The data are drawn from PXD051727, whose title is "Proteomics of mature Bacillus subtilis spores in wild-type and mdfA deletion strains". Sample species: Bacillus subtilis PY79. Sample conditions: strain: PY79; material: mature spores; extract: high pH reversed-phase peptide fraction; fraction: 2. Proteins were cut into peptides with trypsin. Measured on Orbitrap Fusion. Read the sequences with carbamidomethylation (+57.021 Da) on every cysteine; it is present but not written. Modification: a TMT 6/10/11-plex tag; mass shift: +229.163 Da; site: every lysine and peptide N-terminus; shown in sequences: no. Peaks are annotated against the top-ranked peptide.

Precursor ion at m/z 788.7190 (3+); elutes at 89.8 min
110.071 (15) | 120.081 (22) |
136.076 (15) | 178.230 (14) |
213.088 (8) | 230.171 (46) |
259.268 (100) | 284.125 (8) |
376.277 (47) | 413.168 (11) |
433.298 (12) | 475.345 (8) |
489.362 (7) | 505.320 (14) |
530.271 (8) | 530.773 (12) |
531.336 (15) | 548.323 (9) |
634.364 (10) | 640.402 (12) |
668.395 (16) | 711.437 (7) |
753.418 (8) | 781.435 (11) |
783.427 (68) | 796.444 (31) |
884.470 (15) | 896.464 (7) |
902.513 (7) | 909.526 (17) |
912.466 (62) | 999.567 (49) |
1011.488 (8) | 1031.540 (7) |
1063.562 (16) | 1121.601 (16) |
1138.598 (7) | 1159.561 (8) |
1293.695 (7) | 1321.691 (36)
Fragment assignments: 376.277 (y1+); 505.320 (y2+); 634.364 (y3+); 781.435 (y4+); 896.464 (y5+); 1011.488 (y6+); 531.336 (b3+); 668.395 (b4+); 783.427 (b5+); 912.466 (b6+); 530.271 (b7++); 640.402 (a4+); 884.470 (a6+); 110.071 (imm(H)); 120.081 (imm(F)); 230.171 (whole tag)
Shortlist:
* LSTHDEFFFDDFEEK (prob. 99%)
PTMs: only the fixed ones
Formula: C104[13C]8H156N20[15N]2O34
Error: -0.5 ppm
Matched intensity: 47%
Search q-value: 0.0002
Protein: Oligoribonuclease NrnB (nrnB, O31824)
Neutral mass: 2363.135 Da
Stretches of unproven order: L1-T3